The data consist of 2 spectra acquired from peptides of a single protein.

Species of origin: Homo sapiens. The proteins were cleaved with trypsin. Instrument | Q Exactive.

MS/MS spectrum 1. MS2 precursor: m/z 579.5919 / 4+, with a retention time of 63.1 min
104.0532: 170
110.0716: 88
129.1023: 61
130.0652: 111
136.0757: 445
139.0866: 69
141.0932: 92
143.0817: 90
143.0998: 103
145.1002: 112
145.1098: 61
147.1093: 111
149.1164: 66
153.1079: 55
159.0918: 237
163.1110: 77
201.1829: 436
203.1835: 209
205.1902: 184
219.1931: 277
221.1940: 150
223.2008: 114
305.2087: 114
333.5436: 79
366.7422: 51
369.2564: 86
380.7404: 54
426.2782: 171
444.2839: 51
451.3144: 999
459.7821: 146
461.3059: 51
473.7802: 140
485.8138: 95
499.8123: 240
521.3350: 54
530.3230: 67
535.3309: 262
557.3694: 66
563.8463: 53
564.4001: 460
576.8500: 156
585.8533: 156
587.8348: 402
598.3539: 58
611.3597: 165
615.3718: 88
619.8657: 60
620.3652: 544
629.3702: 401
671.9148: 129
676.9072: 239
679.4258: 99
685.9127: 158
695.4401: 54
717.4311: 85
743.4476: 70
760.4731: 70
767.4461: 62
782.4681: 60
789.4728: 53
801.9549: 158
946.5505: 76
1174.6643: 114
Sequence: [iTRAQ8plex]-K[iTRAQ8plex]NFATSLYSMIK[iTRAQ8plex]
ID confidence: 99%
Could also be: none close
Fragment matches: 451.3144 is y(1), 564.4001 is y(2), 695.4401 is y(3), 782.4681 is y(4), 369.2564 is b(1)++, 426.2782 is b(2)++, 499.8123 is b(3)++, 535.3309 is b(4)++, 585.8533 is b(5)++, 629.3702 is b(6)++, 685.9127 is b(7)++, 767.4461 is b(8)++, 576.8500 is b(5)-H2O++, 620.3652 is b(6)-H2O++, 676.9072 is b(7)-H2O++, 801.9549 is b(9)-H2O++, 104.0532 is immonium M, 136.0757 is immonium Y, 305.2087 is intact tag
Probably mixed in: [iTRAQ8plex]-RLWWLDLK[iTRAQ8plex] (3+, m/z 580.02): 679.4258 is y(3), 760.4731 is b(3), 946.5505 is b(4), 1174.6643 is b(6)

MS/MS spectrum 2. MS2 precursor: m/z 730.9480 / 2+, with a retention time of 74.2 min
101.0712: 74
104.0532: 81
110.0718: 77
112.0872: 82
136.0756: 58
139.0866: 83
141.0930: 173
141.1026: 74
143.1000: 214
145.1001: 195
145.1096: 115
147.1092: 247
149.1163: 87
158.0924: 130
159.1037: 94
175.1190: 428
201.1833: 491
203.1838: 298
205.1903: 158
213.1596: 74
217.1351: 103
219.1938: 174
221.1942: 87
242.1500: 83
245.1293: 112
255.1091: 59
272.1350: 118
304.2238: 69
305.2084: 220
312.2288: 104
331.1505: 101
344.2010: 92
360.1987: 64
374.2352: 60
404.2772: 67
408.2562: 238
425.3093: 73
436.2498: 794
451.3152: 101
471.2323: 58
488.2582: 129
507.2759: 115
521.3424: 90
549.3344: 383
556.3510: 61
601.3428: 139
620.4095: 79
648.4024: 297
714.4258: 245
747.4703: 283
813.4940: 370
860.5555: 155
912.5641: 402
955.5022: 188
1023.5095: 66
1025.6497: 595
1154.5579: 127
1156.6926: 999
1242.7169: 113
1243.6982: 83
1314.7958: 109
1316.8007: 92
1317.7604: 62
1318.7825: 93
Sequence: [iTRAQ8plex]-MLVVLLQANR
ID confidence: 99%
Could also be: none close
Fragment matches: 175.1190 is y(1), 360.1987 is y(3), 488.2582 is y(4), 601.3428 is y(5), 714.4258 is y(6), 813.4940 is y(7), 912.5641 is y(8), 1025.6497 is y(9), 436.2498 is b(1), 549.3344 is b(2), 648.4024 is b(3), 747.4703 is b(4), 860.5555 is b(5), 158.0924 is y(1)-NH3, 272.1350 is y(2)-NH3, 471.2323 is y(4)-NH3, 408.2562 is a(1), 521.3424 is a(2), 620.4095 is a(3), 213.1596 is LV internal, 242.1500 is LQ internal, 312.2288 is LVV internal, 425.3093 is LVVL internal, 101.0712 is immonium Q, 104.0532 is immonium M, 112.0872 is immonium R-NH3

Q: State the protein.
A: Annexin A5 (ANXA5, P08758).

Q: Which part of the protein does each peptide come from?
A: MLVVLLQANR (152-161), KNFATSLYSMIK (290-301).

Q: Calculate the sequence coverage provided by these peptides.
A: Sequence coverage is 7% (22 of 320 residues).